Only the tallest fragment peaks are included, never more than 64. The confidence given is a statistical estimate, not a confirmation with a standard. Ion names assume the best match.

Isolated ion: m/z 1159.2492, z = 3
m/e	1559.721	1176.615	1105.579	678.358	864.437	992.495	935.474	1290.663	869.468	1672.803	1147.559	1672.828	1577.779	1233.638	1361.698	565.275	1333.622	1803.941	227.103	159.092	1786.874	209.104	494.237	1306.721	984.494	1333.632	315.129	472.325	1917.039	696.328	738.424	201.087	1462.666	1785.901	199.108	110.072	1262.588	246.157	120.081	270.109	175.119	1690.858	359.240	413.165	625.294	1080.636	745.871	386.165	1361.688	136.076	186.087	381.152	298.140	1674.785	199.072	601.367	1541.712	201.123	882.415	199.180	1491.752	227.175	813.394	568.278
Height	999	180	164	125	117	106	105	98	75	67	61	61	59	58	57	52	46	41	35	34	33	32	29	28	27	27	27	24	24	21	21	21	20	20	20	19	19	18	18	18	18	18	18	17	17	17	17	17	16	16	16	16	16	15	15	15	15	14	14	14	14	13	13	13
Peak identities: y(1) +R at 175.119 | y(2) +A at 246.157 | y(3) +I at 359.240 | y(4) +I at 472.325 | y(5) +E at 601.367 | y(6) +H at 738.424 | y(7) +M at 869.468 | y(8) +D at 984.494 | y(9) +Y at 1147.559 | y(10) +D at 1262.588 | y(11) +A at 1333.622 | y(12) +E at 1462.666 | y(13) +P at 1559.721 | y(14) +I at 1672.803 | y(15) +L at 1785.901 | y(28)++ at 1491.752 | b(2) +HA at 209.104 | b(4) +GD at 381.152 | b(5) +I at 494.237 | b(6) +A at 565.275 | b(7) +L at 678.358 | b(8) +W at 864.437 | b(9) +A at 935.474 | b(10) +G at 992.495 | b(11) +L at 1105.579 | b(12) +A at 1176.615 | b(13) +G at 1233.638 | b(14) +G at 1290.663 | b(15) +A at 1361.698 | b(16)++ +E at 745.871 | b(17) +S at 1577.779 | b(18) +I at 1690.858 | b(19) +L at 1803.941 | b(20) +I at 1917.039 | y(13)-H2O at 1541.712 | AGG internal at 186.087 | PE-CO internal at 199.108 | IL-CO internal at 199.180 | AE internal at 201.087 | SI internal at 201.123 | PE internal at 227.103 | IL internal at 227.175 | PEA internal at 298.140 | GGAE internal at 315.129 | PEAD internal at 413.165 | imm H at 110.072 | imm Y at 136.076 | imm W at 159.092
ID: HAGDIALWAGLAGGAESILIPEADYDMHEIIAR
P(correct): 0.99
Elemental formula: C155H239N41O48S
Calculated monoisotopic mass: 3474.7242 Da
Error: +0.5 ppm
Intensity explained: 90%
Bonds covered: 30 of 32
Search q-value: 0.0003
Source protein: ATP-dependent 6-phosphofructokinase (pfkA, O34529)
Protein's organism: Bacillus subtilis
Precursor neutral mass: 3474.726 Da

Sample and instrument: The material is from Bacillus subtilis subsp. subtilis str. 168. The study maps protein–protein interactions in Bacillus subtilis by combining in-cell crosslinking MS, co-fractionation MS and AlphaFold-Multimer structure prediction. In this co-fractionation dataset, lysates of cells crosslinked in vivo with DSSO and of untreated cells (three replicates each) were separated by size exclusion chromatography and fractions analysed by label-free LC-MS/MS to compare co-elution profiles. Experimental condition: strain: 168. The protein sample was treated with trypsin for digestion. Mass spectrometer: Q Exactive.